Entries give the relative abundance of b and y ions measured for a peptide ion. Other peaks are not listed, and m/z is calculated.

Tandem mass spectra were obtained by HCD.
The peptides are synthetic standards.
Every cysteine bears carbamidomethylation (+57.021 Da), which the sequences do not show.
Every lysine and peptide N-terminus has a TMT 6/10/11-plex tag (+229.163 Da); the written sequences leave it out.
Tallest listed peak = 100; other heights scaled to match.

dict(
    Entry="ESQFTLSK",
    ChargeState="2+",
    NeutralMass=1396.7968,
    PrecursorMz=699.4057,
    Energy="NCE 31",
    peak_list=[(359.213,100,"b1+"),(376.276,48,"y1+"),(446.245,39,"b2+"),(463.308,76,"y2+"),(574.303,68,"b3+"),(576.392,50,"y3+"),(677.440,80,"y4+"),(721.372,54,"b4+"),(822.419,46,"b5+"),(824.508,56,"y5+"),(935.504,43,"b6+"),(952.567,22,"y6+"),(1022.536,27,"b7+"),(1039.599,74,"y7+")]
)

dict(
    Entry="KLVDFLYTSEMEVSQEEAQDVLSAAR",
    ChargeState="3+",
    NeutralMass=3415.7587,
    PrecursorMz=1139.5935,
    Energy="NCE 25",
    peak_list=[(175.119,8,"y1+"),(246.156,15,"y2+"),(317.193,15,"y3+"),(404.225,38,"y4+"),(457.807,15,"b4++"),(517.309,31,"y5+"),(616.378,8,"y6+"),(669.415,15,"b7++"),(719.939,8,"b8++"),(731.405,23,"y7+"),(827.976,38,"b10++"),(859.463,15,"y8+"),(893.497,31,"b11++"),(914.608,8,"b4+"),(930.500,31,"y9+"),(958.018,85,"b12++"),(1007.552,100,"b13++"),(1051.068,23,"b14++"),(1059.543,31,"y10+"),(1115.098,15,"b15++"),(1179.619,38,"b16++"),(1188.585,31,"y11+"),(1244.140,23,"b17++"),(1279.659,15,"b18++"),(1316.644,23,"y12+"),(1343.688,15,"b19++"),(1403.676,62,"y13+"),(1450.736,8,"b21++"),(1502.745,8,"y14+"),(1507.278,15,"b22++")]
)

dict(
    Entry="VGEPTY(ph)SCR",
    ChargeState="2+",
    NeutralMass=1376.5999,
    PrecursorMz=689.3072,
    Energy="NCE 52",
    peak_list=[(175.119,83,"y1+"),(329.239,53,"b1+"),(335.150,20,"y2+"),(386.260,58,"b2+"),(422.182,15,"y3+"),(515.303,100,"b3+"),(612.355,10,"b4+"),(665.211,5,"y4+"),(713.403,11,"b5+"),(863.312,9,"y6+")]
)

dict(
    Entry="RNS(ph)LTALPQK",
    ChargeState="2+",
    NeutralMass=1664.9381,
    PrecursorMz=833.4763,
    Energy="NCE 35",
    peak_list=[(376.276,48,"y1+"),(386.271,20,"b1+"),(500.314,8,"b2+"),(504.334,5,"y2+"),(601.387,100,"y3+"),(714.471,16,"y4+"),(785.508,18,"y5+"),(886.556,6,"y6+"),(999.640,10,"y7+"),(1065.566,6,"b7+")]
)

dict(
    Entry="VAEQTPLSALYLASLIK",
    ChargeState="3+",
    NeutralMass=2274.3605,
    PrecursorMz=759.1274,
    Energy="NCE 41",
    peak_list=[(329.239,9,"b1+"),(376.276,56,"y1+"),(400.276,7,"b2+"),(489.360,64,"y2+"),(529.318,17,"b3+"),(602.444,13,"y3+"),(657.377,34,"b4+"),(689.476,26,"y4+"),(758.425,100,"b5+"),(760.513,21,"y5+"),(873.597,8,"y6+"),(968.561,7,"b7+"),(1036.660,4,"y7+"),(1055.593,7,"b8+"),(1126.631,19,"b9+"),(1239.715,9,"b10+")]
)

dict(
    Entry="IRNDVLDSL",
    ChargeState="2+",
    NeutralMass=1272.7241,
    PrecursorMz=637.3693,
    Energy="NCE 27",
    peak_list=[(132.102,1,"y1+"),(219.134,6,"y2+"),(334.161,2,"y3+"),(364.716,21,"b4++"),(414.250,6,"b5++"),(470.793,9,"b6++"),(528.306,100,"b7++"),(546.313,1,"y5+"),(571.822,20,"b8++"),(728.425,2,"b4+"),(827.494,2,"b5+"),(940.578,2,"b6+"),(1055.605,2,"b7+")]
)

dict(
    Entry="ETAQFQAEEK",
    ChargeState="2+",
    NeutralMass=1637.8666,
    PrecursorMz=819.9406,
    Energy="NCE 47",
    peak_list=[(359.213,100,"b1+"),(376.276,45,"y1+"),(417.232,3,"y5++"),(460.260,89,"b2+"),(505.318,25,"y2+"),(531.298,70,"b3+"),(634.361,12,"y3+"),(659.356,74,"b4+"),(705.398,18,"y4+"),(806.425,19,"b5+"),(833.457,4,"y5+"),(934.483,13,"b6+"),(980.525,2,"y6+"),(1005.520,4,"b7+")]
)

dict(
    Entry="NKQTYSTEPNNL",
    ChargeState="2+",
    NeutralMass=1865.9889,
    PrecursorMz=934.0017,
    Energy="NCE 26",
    peak_list=[(246.145,4,"y2+"),(344.213,2,"b1+"),(360.188,3,"y3+"),(457.241,100,"y4+"),(586.283,4,"y5+"),(590.840,5,"b6++"),(641.364,8,"b7++"),(687.331,3,"y6+"),(701.471,3,"b2+"),(705.885,97,"b8++"),(754.411,12,"b9++"),(774.363,4,"y7+"),(811.433,28,"b10++"),(829.530,6,"b3+"),(868.454,54,"b11++"),(930.577,5,"b4+"),(937.426,2,"y8+"),(1093.641,9,"b5+"),(1180.673,6,"b6+"),(1281.720,5,"b7+"),(1410.763,37,"b8+")]
)

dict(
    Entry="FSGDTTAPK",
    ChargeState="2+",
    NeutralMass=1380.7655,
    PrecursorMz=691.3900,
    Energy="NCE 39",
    peak_list=[(376.276,24,"y1+"),(377.239,21,"b1+"),(464.271,10,"b2+"),(473.328,100,"y2+"),(521.292,3,"b3+"),(544.366,18,"y3+"),(636.319,43,"b4+"),(645.413,9,"y4+"),(737.367,12,"b5+"),(746.461,20,"y5+"),(838.414,23,"b6+"),(909.452,26,"b7+"),(918.509,5,"y7+"),(1005.541,7,"y8+")]
)

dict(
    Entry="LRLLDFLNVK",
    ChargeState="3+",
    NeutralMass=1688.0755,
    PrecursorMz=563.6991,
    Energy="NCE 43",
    peak_list=[(250.181,10,"b2++"),(306.723,2,"b3++"),(343.254,2,"b1+"),(363.265,5,"b4++"),(376.276,38,"y1+"),(420.779,100,"b5++"),(475.344,18,"y2+"),(494.313,11,"b6++"),(499.355,2,"b2+"),(550.855,7,"b7++"),(589.387,24,"y3+"),(607.877,13,"b8++"),(657.411,1,"b9++"),(702.471,5,"y4+"),(725.523,1,"b4+"),(840.550,12,"b5+"),(849.540,7,"y5+"),(964.567,1,"y6+"),(987.619,3,"b6+"),(1214.746,2,"b8+")]
)

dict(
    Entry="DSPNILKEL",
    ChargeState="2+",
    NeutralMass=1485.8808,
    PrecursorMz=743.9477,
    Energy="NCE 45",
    peak_list=[(345.197,100,"b1+"),(432.229,54,"b2+"),(529.282,4,"b3+"),(613.879,5,"b7++"),(618.402,31,"y3+"),(643.325,68,"b4+"),(678.400,4,"b8++"),(731.486,19,"y4+"),(756.409,33,"b5+"),(844.570,4,"y5+"),(869.493,15,"b6+"),(958.613,2,"y6+"),(1055.666,5,"y7+"),(1142.698,5,"y8+")]
)

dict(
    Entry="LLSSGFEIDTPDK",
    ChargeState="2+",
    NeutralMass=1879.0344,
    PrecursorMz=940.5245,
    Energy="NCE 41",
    peak_list=[(343.254,97,"b1+"),(376.276,100,"y1+"),(456.338,49,"b2+"),(491.303,7,"y2+"),(543.370,28,"b3+"),(588.355,53,"y3+"),(630.402,14,"b4+"),(687.424,23,"b5+"),(689.403,33,"y4+"),(804.430,9,"y5+"),(834.492,16,"b6+"),(917.514,4,"y6+"),(963.535,24,"b7+"),(1046.557,2,"y7+"),(1076.619,5,"b8+"),(1191.646,16,"b9+"),(1250.647,1,"y9+"),(1292.694,2,"b10+"),(1337.679,1,"y10+"),(1424.711,1,"y11+")]
)